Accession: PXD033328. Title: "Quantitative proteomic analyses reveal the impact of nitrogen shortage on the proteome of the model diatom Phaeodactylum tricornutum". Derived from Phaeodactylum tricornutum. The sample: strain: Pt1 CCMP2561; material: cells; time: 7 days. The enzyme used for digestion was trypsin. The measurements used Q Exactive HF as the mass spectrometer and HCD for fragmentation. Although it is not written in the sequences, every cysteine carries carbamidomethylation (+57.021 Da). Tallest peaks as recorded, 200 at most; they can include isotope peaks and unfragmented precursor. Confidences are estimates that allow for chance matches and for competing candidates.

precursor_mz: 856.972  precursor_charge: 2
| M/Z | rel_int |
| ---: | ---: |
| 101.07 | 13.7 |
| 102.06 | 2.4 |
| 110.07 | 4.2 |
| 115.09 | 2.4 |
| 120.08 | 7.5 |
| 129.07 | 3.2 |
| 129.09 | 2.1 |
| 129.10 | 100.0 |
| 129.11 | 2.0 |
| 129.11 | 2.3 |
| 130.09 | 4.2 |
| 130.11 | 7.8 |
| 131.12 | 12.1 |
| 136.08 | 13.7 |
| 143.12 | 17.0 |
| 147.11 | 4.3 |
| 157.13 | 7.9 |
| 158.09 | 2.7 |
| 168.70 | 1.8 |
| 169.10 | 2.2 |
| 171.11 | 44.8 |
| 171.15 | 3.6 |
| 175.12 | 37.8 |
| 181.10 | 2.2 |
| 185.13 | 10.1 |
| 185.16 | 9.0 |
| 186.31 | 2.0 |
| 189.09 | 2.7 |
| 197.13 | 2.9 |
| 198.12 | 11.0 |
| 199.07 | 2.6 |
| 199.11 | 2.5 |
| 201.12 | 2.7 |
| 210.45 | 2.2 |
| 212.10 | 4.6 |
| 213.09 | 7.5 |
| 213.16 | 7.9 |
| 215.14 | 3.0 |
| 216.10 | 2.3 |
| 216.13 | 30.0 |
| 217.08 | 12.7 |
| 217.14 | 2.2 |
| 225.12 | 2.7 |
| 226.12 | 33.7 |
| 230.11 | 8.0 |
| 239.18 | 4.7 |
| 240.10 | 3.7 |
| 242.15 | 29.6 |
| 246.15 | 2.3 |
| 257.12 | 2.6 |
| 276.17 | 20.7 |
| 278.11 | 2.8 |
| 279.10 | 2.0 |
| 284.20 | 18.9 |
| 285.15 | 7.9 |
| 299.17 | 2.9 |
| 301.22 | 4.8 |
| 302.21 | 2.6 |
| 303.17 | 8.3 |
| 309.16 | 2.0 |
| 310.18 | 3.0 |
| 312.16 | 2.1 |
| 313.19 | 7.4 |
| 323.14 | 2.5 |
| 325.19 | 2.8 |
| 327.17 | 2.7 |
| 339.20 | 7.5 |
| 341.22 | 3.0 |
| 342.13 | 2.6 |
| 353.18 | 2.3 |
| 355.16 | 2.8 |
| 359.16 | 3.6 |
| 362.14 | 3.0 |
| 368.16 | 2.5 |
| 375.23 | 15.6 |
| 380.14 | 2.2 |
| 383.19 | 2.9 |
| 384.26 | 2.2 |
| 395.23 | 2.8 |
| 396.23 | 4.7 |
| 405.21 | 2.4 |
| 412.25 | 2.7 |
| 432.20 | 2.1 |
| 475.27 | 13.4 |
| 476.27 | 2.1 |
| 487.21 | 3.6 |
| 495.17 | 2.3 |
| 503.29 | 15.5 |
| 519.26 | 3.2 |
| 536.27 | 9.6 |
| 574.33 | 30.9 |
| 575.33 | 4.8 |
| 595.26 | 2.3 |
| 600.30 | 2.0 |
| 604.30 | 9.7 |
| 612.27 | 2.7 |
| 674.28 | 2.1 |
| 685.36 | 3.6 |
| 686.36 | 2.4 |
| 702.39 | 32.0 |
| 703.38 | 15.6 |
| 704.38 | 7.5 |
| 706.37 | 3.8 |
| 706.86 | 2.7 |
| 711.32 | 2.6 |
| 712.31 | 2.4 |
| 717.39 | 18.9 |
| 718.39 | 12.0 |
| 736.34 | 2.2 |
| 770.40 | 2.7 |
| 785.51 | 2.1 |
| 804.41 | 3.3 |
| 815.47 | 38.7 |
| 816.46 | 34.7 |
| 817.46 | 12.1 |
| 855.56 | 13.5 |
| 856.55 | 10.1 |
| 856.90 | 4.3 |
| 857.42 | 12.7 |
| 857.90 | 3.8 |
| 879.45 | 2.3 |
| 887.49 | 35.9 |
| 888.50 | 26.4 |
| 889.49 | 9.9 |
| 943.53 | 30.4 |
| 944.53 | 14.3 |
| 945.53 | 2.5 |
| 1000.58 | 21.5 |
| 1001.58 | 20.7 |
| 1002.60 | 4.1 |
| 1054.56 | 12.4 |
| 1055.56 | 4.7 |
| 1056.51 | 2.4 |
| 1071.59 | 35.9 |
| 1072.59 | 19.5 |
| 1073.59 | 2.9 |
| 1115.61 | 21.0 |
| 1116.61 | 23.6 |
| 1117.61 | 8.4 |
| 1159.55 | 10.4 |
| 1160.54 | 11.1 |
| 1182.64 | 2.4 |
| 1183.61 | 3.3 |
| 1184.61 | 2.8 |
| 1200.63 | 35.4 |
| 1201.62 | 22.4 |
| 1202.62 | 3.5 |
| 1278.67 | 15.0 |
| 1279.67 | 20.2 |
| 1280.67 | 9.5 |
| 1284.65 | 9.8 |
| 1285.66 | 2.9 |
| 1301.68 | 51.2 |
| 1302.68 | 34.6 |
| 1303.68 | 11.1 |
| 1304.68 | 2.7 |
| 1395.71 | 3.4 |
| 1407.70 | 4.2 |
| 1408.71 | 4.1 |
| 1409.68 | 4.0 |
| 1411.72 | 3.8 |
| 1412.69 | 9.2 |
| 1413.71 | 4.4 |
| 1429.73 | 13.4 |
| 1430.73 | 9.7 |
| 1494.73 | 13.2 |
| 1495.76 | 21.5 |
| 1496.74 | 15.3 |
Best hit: VALQTEQQLQAQVTR, very high
Modified residues: none
Chemical formula: C72H125N23O25
Theoretical neutral mass: 1711.9217 Da
Share of listed intensity explained: 38%
From protein: Violaxanthin deepoxidase (VDE, B7FUR6)
Taxon: Phaeodactylum tricornutum
Order taken from the database: V1-A2
Interpreted peaks:
y1 +R: 175.12
y2 +T: 276.17
y3 +V: 375.23
y4 +Q: 503.29
y5 +A: 574.33
y6 +Q: 702.39
y7 +L: 815.47
y8 +Q: 943.53
y9 +Q: 1071.59
y10 +E: 1200.63
y11 +T: 1301.68
y12 +Q: 1429.73
b2 +VA: 171.11
b3 +L: 284.20
b4 +Q: 412.25
b7 +TEQ: 770.40
y1-17: 158.09
y6-17: 685.36
y9-17: 1054.56
y10-17: 1183.61
y11-17: 1284.65
y12-18: 1411.72
y12-18(2+): 706.37
y12-17(2+): 706.86
b4-17: 395.23
a2: 143.12
a4: 384.26
AQV internal: 299.17
ALQ internal: 313.19
QTEQ internal: 487.21
immonium Q: 101.07
immonium E: 102.06
immonium R: 129.11
y5 isotope: 575.33
y6-17 isotope: 686.36
y8 isotope: 944.53
y8 2nd isotope: 945.53
y9-17 isotope: 1055.56
y9 isotope: 1072.59
y9 2nd isotope: 1073.59
y10-17 isotope: 1184.61
y11-17 isotope: 1285.66
y11 isotope: 1302.68
y11 2nd isotope: 1303.68
y11 3rd isotope: 1304.68
y12 isotope: 1430.73
Likely also present: SKSEYDIAVIETQAR, charge 2, m/z 855.44; its peaks: b2 216.13, y2 246.15, b3 303.17, y5 604.30, y6 717.39, y8 887.49, y9 1000.58, y10 1115.61, y11 1278.67, y13 1494.73